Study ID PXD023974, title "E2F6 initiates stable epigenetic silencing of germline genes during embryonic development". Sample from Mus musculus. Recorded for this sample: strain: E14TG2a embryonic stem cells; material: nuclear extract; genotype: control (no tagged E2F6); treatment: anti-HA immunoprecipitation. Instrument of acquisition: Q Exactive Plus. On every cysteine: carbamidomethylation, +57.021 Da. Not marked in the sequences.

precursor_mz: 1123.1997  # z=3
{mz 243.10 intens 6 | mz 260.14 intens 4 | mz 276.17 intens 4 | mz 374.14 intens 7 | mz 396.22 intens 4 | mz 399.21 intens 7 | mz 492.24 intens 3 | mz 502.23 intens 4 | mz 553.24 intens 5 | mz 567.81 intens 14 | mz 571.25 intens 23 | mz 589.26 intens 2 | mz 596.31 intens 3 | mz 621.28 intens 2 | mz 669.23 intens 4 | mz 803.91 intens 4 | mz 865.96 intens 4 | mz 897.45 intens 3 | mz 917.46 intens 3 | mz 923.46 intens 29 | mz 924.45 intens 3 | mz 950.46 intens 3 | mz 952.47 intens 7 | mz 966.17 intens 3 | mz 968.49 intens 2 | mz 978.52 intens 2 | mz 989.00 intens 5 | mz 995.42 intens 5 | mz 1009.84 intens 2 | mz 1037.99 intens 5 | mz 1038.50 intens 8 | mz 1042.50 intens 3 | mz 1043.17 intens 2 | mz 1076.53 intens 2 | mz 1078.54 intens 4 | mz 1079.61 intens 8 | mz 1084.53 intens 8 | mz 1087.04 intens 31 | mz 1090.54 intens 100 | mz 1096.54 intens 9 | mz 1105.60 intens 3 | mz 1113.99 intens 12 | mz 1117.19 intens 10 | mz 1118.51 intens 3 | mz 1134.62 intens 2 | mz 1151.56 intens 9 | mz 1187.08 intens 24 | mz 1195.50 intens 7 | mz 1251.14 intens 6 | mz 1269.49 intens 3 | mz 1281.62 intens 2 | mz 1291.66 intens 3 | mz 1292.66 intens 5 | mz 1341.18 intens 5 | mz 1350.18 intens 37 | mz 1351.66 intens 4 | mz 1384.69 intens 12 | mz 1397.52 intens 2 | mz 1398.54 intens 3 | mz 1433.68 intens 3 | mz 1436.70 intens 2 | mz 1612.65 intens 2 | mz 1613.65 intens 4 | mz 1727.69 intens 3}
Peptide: (+42.01)-AEMKS(+79.97)PTKAEPATPAEAAQSDRHSLLEHSR
How sure: probable, 85%
Other possibilities: -
Mods: acetylation on the N-terminus and phosphorylation on S5
Monoisotopic mass: 3366.5664 Da
Precursor error: +3.2 ppm
Species: Mus musculus
Measured neutral mass: 3366.577 Da
Order not fixed by the main ion series: A1-E2, P6-T7, P11-T13, P14-E16, A17-D21, H23-E27, H28-R30
Peak labels:
243.10	b(2)
260.14	internal-MK
374.14	b(3)
399.21	y(3)
502.23	b(4)
567.81	y(9) 2+
571.25	b(5)-H3PO4
669.23	b(5)
803.91	y(14) 2+
897.45	b(8)-H3PO4
952.47	y(17) 2+
968.49	b(9)-H3PO4
978.52	y(8)
995.42	b(8)
1042.50	y(28) 3+
1078.54	y(20)-NH3 2+
1087.04	y(20) 2+
1090.54	parent-H3PO4 3+
1117.19	parent-H2O 3+
1134.62	y(9)
1151.56	y(21) 2+
1187.08	y(22) 2+
1195.50	b(10)
1251.14	y(23) 2+
1292.66	y(24)-H2O 2+
1341.18	y(25)-H2O 2+
1350.18	y(25) 2+
1384.69	y(26)-H3PO4 2+
1433.68	y(26) 2+